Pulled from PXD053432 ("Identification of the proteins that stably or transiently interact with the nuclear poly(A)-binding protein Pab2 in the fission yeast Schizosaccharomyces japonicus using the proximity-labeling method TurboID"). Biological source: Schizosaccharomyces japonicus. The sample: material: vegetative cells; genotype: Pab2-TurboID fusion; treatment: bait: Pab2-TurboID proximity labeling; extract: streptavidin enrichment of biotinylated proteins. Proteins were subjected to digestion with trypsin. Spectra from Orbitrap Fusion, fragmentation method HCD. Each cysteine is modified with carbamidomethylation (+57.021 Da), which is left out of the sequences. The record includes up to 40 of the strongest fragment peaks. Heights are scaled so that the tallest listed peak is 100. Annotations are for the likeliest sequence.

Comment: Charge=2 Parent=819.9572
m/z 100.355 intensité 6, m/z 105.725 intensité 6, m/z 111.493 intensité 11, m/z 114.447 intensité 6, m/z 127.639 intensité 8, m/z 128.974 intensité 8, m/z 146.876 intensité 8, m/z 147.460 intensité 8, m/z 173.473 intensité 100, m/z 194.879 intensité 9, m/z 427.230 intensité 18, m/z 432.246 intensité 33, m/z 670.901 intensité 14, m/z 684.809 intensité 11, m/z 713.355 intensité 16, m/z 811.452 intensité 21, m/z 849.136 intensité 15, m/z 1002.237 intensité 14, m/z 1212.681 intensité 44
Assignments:
m/z 427.230: b4
m/z 432.246: y4
m/z 670.901: y13²⁺
m/z 811.452: p-NH3²⁺
m/z 1212.681: y12
Possible peptides:
1. SPNKPSLSPVSIPTSK (60%)
Neutral mass: 1637.900 Da